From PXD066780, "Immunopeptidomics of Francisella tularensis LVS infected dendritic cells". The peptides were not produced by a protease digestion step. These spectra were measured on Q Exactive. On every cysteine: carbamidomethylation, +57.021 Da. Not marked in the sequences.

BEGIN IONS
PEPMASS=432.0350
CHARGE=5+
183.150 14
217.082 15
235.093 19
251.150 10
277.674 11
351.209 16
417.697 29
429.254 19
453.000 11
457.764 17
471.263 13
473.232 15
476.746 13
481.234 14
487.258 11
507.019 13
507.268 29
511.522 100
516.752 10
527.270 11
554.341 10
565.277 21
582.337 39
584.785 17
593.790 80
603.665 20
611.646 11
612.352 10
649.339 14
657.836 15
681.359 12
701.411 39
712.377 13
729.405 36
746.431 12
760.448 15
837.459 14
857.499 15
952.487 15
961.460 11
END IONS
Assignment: PLRSQFKGPAPRETKDTDI 90%
Theoretical neutral mass: 2155.1386 Da | Precursor mass error: +0.0 ppm | Share of listed intensity explained: 29% | Bonds covered: 6 of 18 | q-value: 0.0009 | Species: Mus musculus | Measured neutral mass: 2155.139 Da
Annotation:
- 183.15: a2
- 429.25: b7 2+
- 457.76: b8 2+
- 554.34: a5
- 582.34: b5
- 603.67: b16 3+
- 649.34: y17 3+
- 701.41: a6
- 712.38: b6-NH3
- 729.41: b6
- 857.50: b7